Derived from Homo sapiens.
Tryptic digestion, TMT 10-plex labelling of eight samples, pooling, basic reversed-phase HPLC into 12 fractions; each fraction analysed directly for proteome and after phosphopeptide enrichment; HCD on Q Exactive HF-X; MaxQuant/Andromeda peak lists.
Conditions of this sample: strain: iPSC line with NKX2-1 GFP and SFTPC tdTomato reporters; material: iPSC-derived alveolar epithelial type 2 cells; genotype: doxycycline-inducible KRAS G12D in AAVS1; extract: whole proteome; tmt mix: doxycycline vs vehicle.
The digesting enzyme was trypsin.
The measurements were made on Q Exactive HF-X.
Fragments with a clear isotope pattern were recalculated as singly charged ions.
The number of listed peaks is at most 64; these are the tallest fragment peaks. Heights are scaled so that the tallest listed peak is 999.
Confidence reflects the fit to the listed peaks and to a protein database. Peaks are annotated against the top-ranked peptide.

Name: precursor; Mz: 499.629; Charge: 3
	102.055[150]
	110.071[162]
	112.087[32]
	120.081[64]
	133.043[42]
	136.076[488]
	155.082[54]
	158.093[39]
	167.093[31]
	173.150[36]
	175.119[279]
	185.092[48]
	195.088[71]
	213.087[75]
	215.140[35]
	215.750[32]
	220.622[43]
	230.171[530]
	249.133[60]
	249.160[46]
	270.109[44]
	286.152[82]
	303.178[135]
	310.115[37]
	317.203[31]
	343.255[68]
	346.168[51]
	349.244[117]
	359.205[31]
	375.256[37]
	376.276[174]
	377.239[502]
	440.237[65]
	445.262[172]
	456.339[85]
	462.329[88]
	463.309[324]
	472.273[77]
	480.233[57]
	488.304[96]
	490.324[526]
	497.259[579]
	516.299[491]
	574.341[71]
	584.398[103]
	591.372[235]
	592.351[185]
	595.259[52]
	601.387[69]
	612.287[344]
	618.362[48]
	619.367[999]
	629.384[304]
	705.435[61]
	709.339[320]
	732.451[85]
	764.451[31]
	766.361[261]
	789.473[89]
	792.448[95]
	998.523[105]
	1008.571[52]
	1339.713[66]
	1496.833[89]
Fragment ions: [(102.06, "immonium E"), (136.08, "immonium Y"), (230.17, "tag ion"), (317.20, "b1"), (376.28, "y1"), (445.26, "b2"), (463.31, "y2"), (488.30, "a3"), (516.30, "b3"), (574.34, "y3-H2O"), (592.35, "y3"), (601.39, "a4"), (629.38, "b4"), (705.44, "y4"), (764.45, "a5"), (792.45, "b5")]
Putative peptide: [TMT6plex]-SQAIYLESK[TMT6plex]
Confidence in the match: 0.99
Modifications: a TMT 6/10/11-plex tag on the N-terminus and a TMT 6/10/11-plex tag on K9; Theoretical neutral mass: 1495.8652 Da; Matched intensity: 33%; Protein: Sin3 histone deacetylase corepressor complex component SDS3 (SUDS3, Q9H7L9); Protein positions: 272-280; Precursor neutral mass: 1495.865 Da; Order not fixed by the main ion series: none